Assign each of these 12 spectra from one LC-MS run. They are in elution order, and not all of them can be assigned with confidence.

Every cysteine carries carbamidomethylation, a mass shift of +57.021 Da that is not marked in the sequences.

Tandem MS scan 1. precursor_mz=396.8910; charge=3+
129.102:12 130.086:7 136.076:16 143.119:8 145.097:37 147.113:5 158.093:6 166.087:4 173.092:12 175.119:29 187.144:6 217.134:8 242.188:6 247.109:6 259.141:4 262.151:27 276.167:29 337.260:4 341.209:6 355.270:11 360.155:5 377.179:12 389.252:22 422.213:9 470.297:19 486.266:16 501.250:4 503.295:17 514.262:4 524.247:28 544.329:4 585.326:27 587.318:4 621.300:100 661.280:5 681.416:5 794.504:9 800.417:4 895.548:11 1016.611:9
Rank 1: K[Methyl]VIDDTNITR (prob. 85%)
Annotated peaks:
y1	175.119
y2	276.167
y3	389.252
y4	503.295
b2	242.188
b3	355.270
b4	470.297
b5	585.326
b7	800.417
y1-NH3	158.093
y2-NH3	259.141
y4-NH3	486.266
y5-NH3	587.318
b3-H2O	337.260

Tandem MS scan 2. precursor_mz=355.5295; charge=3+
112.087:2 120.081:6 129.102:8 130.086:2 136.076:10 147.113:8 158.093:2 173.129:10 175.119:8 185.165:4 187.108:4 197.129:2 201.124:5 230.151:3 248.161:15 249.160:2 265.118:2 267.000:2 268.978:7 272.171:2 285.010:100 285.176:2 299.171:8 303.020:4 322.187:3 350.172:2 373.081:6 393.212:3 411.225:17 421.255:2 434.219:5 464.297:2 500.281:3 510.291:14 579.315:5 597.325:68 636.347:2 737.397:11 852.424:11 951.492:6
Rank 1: LVDTGDK[Methyl]FR (prob. 90%)
Annotated peaks:
y1	175.119
y2	322.187
y3	464.297
y5	636.347
y6	737.397
y7	852.424
y8	951.492
y1-NH3	158.093
b4-H2O	411.225
a2	185.165
Imm-R-NH3	112.087
Imm-F	120.081

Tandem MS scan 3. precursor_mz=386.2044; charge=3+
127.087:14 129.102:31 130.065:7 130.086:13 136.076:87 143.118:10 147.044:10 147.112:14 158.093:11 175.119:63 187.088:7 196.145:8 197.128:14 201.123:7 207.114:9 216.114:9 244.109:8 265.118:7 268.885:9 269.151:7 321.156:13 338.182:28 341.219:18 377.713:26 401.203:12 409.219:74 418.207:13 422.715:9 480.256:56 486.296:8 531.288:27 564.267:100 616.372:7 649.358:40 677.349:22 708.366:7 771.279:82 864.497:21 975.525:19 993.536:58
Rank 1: YEK[Dimethyl]DIAAYR (prob. 90%)
Annotated peaks:
y1	175.119
y2	338.182
y3	409.219
y4	480.256
y6	708.366
y7	864.497
y8	993.536
b4	564.267
b5	677.349
y1-NH3	158.093
y2-NH3	321.156
y8-H2O	975.525
a2	265.118
a5	649.358
EK[Dimethyl]D internal	401.203
Imm-Y	136.076

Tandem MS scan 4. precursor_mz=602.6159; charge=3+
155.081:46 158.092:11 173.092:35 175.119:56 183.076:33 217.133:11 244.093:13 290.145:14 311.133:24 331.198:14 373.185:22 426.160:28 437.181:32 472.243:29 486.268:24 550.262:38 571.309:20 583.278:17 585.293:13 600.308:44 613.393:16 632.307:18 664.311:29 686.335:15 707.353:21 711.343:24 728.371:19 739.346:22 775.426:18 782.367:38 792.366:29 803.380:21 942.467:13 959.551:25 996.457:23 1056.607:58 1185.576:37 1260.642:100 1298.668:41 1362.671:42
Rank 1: EAQDVK[Methyl]DVDQNLM[Oxidation]DR (prob. 75%); EAQDVKD[Methyl]VDQNLM[Oxidation]DR (prob. 10%)
The doubt is over which residue is modified.
Annotated peaks, taking the likeliest candidate:
y1	175.119
y2	290.145
y3	437.181
y4	550.262
y5	664.311
y6	792.366
y10++	632.307
y11	1362.671
y12++	739.346
y13++	803.380
y1-NH3	158.092
y3-CH4SO	373.185
y4-CH4SO	486.268
y5-CH4SO	600.308
y6-CH4SO	728.371
y8-CH4SO	942.467
y11-CH4SO	1298.668
y12-CH4SO++	707.353
b2-H2O	183.076
b3-H2O	311.133
b4-H2O	426.160
b7-H2O	782.367
b9-H2O	996.457
a2	173.092
QD internal	244.093
DVK[Methyl]D internal	472.243

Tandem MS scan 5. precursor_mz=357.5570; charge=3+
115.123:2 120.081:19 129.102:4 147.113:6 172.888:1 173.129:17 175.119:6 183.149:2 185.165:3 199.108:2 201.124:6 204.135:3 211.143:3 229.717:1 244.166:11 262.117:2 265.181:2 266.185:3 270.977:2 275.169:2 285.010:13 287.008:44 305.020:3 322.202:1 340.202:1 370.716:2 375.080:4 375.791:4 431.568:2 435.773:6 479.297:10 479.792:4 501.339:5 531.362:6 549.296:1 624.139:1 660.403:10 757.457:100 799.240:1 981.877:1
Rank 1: ISLPESLK[Dimethyl]R (prob. 85%)
Annotated peaks:
y1	175.119
y4	531.362
y4++	266.185
y5	660.403
y6	757.457
y7++	435.773
b2	201.124
y6-NH3++	370.716
a2	173.129
LP-CO internal	183.149
LP internal	211.143

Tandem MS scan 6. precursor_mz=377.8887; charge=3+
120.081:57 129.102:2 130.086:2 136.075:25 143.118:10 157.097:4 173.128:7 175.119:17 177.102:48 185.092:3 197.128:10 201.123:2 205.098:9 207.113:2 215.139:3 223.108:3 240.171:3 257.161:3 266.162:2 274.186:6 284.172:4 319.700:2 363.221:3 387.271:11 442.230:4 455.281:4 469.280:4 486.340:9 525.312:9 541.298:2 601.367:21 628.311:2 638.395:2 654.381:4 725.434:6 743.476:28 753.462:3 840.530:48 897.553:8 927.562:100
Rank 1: GFSPK[Methyl]DVLVR (prob. 90%)
Annotated peaks:
y1	175.119
y2	274.186
y3	387.271
y4	486.340
y5	601.367
y6	743.476
y7	840.530
y8	927.562
b2	205.098
y2-NH3	257.161
y8-H2O++	455.281
b6-H2O	628.311
a2	177.102
SP-CO internal	157.097
SP internal	185.092
PK[Methyl] internal	240.171
SPK[Methyl]D internal	442.230
Imm-F	120.081

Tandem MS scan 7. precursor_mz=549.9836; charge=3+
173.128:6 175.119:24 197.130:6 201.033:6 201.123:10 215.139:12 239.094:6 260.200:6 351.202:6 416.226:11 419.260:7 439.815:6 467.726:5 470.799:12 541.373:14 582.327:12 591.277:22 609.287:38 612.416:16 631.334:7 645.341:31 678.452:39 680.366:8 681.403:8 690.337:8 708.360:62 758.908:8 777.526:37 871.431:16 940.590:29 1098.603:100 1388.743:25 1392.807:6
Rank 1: KESYSIYVYK[Dimethyl]VLK (prob. 35%)
Annotated peaks:
y2	260.200
y5	678.452
y6	777.526
y7	940.590
y7++	470.799
b6	708.360
b7	871.431
b10++	645.341
b11	1388.743
b6-H2O	690.337
a6	680.366
SI-CO internal	173.128
SI internal	201.123
YVYK[Dimethyl] internal	582.327

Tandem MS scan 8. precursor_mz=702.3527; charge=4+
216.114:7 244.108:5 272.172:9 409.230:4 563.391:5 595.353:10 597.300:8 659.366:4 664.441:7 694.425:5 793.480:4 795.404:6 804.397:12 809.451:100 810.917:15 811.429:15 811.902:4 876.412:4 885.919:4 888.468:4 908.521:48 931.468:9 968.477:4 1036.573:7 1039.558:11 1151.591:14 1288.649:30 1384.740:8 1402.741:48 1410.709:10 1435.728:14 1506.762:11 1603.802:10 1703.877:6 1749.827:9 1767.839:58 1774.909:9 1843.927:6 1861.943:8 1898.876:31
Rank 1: LVRPEVDVMCTAFHDNEETFLK[Dimethyl]K (prob. 80%); LVRPEVDVMCTAFHDNEETFLKK[Dimethyl] (prob. 5%)
The doubt is over which residue is modified.
Annotated peaks, taking the likeliest candidate:
y4	563.391
y5	664.441
y6	793.480
y8	1036.573
y9	1151.591
y10	1288.649
y11	1435.728
y12	1506.762
y13++	804.397
y14	1767.839
y15	1898.876
b5	595.353
b6	694.425
b7	809.451
b8	908.521
b9	1039.558
b15++	885.919
y13-H2O++	795.404
y14-H2O	1749.827

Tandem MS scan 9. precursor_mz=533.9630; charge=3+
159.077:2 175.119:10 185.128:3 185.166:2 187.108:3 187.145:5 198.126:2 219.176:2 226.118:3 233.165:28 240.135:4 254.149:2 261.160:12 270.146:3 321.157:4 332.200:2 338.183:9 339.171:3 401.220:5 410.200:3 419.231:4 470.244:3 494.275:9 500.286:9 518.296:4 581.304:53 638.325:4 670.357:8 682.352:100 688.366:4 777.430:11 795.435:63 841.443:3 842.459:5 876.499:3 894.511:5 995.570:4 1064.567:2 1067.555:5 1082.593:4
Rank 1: FLASVSTVLTSK[Formyl]YR (prob. 90%)
Annotated peaks:
y1	175.119
y2	338.183
y3	494.275
y4	581.304
y5	682.352
y6	795.435
y7	894.511
y8	995.570
y9	1082.593
y12++	670.357
b2	261.160
b3	332.200
b4	419.231
b5	518.296
y2-NH3	321.157
y6-H2O	777.430
y7-H2O	876.499
y9-H2O	1064.567
b4-H2O	401.220
b5-H2O	500.286
b7-H2O	688.366
a2	233.165
AS internal	159.077
LA internal	185.128
SV internal	187.108

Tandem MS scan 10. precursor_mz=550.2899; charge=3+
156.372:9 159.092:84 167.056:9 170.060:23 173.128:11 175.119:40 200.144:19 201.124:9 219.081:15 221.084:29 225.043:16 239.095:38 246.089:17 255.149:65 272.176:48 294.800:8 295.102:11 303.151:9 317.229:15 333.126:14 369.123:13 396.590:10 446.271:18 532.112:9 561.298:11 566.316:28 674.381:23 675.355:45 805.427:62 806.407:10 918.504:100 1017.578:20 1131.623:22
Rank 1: WLSMNVLMLDEK[Methyl]R (prob. 85%)
Annotated peaks:
y1	175.119
y2	317.229
y3	446.271
y4	561.298
y5	674.381
y6	805.427
y7	918.504
y8	1017.578
y9	1131.623
y9++	566.316
y11++	675.355
a2	272.176
LS-CO internal	173.128
LS internal	201.124
SM internal	219.081
MN internal	246.089
SMN internal	333.126
Imm-W	159.092

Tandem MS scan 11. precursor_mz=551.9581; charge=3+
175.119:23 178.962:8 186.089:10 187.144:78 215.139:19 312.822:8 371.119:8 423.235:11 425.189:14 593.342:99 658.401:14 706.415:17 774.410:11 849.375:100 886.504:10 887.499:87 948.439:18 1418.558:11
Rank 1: YGREDLDVLGLTFR (prob. 55%); YGRDDLEVIGLTFR (prob. 35%)
Different peptides fit this precursor.
Annotated peaks, taking the likeliest candidate:
y1	175.119
y3	423.235
y5	593.342
y6	706.415
b7	849.375
b7++	425.189
b8	948.439
LT-CO internal	187.144
LT internal	215.139

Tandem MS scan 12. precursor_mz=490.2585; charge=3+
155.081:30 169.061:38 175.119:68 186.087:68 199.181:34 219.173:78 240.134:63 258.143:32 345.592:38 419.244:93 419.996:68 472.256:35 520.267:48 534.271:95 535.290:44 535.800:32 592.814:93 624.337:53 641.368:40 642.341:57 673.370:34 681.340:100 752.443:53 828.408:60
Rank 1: ANVDK[Methyl]VFFDLMR (prob. 85%)
Annotated peaks:
y1	175.119
y3	419.244
y4	534.271
y5	681.340
y6	828.408
y8++	535.290
y9++	592.814
y10++	642.341
b2	186.087
b6	641.368
b2-NH3	169.061
b6-NH3	624.337
DK[Methyl] internal	258.143

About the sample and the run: Organism of origin: Homo sapiens. Glomeruli laser-microdissected from 10 µm FFPE kidney sections, heat-extracted, trypsin-digested; nanoLC-ESI-MS/MS on Q Exactive or Orbitrap Exploris 480 with Ultimate 3000 RSLCnano, data-dependent acquisition, label-free. The sample: material: kidney allograft glomeruli (laser-microdissected, FFPE). Enzyme: trypsin.